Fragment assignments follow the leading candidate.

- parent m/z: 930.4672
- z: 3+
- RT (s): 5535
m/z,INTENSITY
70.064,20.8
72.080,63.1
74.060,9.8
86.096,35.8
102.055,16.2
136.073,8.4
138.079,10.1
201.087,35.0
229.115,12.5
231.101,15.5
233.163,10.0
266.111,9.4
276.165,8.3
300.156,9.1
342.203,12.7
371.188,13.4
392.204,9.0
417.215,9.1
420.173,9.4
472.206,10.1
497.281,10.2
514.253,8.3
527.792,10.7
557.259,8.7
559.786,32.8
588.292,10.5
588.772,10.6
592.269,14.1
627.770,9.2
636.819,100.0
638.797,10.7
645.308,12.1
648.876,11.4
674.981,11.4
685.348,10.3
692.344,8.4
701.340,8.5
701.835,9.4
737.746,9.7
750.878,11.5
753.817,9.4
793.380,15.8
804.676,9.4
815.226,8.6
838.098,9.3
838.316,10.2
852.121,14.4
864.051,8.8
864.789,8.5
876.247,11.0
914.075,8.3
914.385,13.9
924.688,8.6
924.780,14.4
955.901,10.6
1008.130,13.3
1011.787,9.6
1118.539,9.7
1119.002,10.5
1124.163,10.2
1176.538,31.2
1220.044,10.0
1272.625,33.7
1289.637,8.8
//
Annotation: {"70.06": "immonium P", "72.08": "immonium V", "74.06": "immonium T", "86.10": "immonium L/I", "102.06": "immonium E", "136.07": "immonium Y", "201.09": "b2", "300.16": "b3", "342.20": "int. LVE", "417.22": "y3", "559.79": "y9++", "588.29": "y10++", "636.82": "y11++", "692.34": "y5", "701.34": "y12++", "750.88": "y13++", "793.38": "y6", "924.78": "precursor-NH3+++", "1118.54": "y9", "1176.54": "b11", "1272.63": "y11", "1289.64": "b12"}
Candidate: AEVEAYDIDAVLVEPGPVETQFNQR
ID confidence: 90%
Chemical formula: C123H189N31O43
Share of listed intensity explained: 53%
Protein: SDR family oxidoreductase (yusZ4, I3R2E7)

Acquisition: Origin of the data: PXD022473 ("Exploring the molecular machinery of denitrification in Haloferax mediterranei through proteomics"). Source organism: Haloferax mediterranei ATCC 33500. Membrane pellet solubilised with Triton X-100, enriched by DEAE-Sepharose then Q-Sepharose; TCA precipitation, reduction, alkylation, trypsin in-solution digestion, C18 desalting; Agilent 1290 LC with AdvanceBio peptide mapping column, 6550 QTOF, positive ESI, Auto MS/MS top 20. Sample conditions: strain: R-4 (ATCC 33500); material: membrane fraction (detergent micelles); genotype: wild type; treatment: anaerobic with 50 mM nitrate (denitrifying); time: 6 days anaerobic incubation; medium: 20% salt water with 0.5% yeast extract; extract: Triton X-100 solubilised membrane proteins; method: reversed-phase peptide LC, positive ESI QTOF, Auto MS/MS. Proteolysis: trypsin. Fragmentation was done with CID.